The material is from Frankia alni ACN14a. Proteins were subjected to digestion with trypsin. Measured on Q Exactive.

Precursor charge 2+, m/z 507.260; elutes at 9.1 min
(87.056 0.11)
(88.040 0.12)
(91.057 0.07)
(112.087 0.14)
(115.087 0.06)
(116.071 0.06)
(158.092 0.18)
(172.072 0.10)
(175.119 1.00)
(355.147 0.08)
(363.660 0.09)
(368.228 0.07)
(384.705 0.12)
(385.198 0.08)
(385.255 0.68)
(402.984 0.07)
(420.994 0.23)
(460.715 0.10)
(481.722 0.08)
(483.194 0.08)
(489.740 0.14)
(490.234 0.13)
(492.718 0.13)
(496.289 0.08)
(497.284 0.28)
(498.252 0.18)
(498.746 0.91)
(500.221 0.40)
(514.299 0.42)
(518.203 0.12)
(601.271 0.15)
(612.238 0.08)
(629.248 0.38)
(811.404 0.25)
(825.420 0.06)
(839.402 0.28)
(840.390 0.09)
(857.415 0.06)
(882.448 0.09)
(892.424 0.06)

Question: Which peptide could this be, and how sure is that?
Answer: NGGRDEPLR [confident]

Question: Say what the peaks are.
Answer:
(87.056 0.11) a1
(88.040 0.12) immonium D
(91.057 0.07) ?
(112.087 0.14) immonium R-NH3
(115.087 0.06) ?
(116.071 0.06) ?
(158.092 0.18) y1-NH3
(172.072 0.10) b2
(175.119 1.00) y1
(355.147 0.08) b7-NH3++
(363.660 0.09) b7++
(368.228 0.07) y3-NH3
(384.705 0.12) y6-NH3++
(385.198 0.08) b4
(385.255 0.68) y3
(402.984 0.07) ?
(420.994 0.23) ?
(460.715 0.10) ?
(481.722 0.08) ?
(483.194 0.08) b5-NH3
(489.740 0.14) ?
(490.234 0.13) ?
(492.718 0.13) ?
(496.289 0.08) y4-H2O
(497.284 0.28) ?
(498.252 0.18) parent-H2O++
(498.746 0.91) parent-NH3++
(500.221 0.40) b5
(514.299 0.42) y4
(518.203 0.12) ?
(601.271 0.15) ?
(612.238 0.08) b6-NH3
(629.248 0.38) ?
(811.404 0.25) a8
(825.420 0.06) y7-NH3
(839.402 0.28) b8
(840.390 0.09) ?
(857.415 0.06) ?
(882.448 0.09) y8-NH3
(892.424 0.06) ?

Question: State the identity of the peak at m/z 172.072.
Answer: m/z 172.072 is b2: the first 2 residues (NG), charge 1+.